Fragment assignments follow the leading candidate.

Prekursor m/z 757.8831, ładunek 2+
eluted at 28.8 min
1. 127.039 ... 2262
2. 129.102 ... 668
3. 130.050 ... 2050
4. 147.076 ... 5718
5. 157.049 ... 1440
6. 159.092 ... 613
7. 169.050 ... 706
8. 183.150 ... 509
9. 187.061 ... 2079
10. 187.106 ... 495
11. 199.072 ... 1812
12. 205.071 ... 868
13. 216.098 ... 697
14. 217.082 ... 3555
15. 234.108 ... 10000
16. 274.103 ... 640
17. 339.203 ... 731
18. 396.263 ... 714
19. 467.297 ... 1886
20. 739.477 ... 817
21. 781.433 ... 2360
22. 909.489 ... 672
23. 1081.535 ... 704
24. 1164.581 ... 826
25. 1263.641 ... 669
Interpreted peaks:
147.08 y1
234.11 y2
396.26 b4
467.30 b5
781.43 b7
909.49 b8
1081.54 b10
130.05 y1-NH3
216.10 y2-H2O
217.08 y2-NH3
1164.58 b11-H2O
1263.64 b12-H2O
187.11 int(VS)
274.10 int(GDT)
339.20 int(GPIA)
159.09 imm. W
Suggested sequence: KGPIAWQQGDTVSQ 99%
PTMs: none
Monoisotopic mass: 1513.7525 Da
Explained intensity: 74%
Backbone bonds with an ion: 7 of 13
From protein: Probable glucan 1,3-beta-glucosidase A (exgA, Q4WK60)
Residues: 171-184
Observed mass: 1513.752 Da
Cleavage: one end was not made by the enzyme

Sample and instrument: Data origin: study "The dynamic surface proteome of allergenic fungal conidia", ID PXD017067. The sample: material: resting conidia. Peptides were produced with trypsin as the protease. Data acquired on Q Exactive.